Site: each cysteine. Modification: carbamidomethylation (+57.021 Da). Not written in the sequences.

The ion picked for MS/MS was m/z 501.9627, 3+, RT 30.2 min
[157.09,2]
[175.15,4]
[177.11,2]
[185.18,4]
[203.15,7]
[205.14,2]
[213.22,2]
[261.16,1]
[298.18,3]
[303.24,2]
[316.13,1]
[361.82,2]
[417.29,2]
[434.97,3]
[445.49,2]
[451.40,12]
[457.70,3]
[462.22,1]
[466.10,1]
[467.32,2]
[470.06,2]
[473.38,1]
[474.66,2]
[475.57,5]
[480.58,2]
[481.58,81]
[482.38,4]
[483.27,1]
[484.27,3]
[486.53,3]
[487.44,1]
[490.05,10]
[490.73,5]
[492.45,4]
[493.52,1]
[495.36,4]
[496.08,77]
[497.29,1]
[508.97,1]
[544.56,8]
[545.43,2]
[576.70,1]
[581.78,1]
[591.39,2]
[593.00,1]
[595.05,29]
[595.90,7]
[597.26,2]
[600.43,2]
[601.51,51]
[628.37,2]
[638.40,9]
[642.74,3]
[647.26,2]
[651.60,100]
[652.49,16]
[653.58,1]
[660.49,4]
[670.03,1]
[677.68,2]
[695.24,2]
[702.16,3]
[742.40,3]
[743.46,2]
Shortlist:
1. TTLTAAITTVLN(+0.98)KR	95%
Formula: C65H118N18O22; Error: -0.4 ppm; Cleavages seen: 5 of 13; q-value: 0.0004
Annotation: y2 303.24 | y10++ 544.56 | y11++ 595.05 | y12++ 651.60 | y13++ 702.16 | b2 203.15 | b12++ 601.51 | b2-H2O 185.18 | b3-H2O 298.18 | prec-H2O+++ 496.08

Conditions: The sample comes from Eubacterium limosum. Experimental condition: strain: ATCC 8486; material: cells; medium: defined medium with 50 mM proline betaine; treatment: growth substrate proline betaine. Digestion enzyme: trypsin. Mass spectrometer used: Orbitrap Fusion. Fragments were measured at unit resolution, so match them within 0.5 m/z.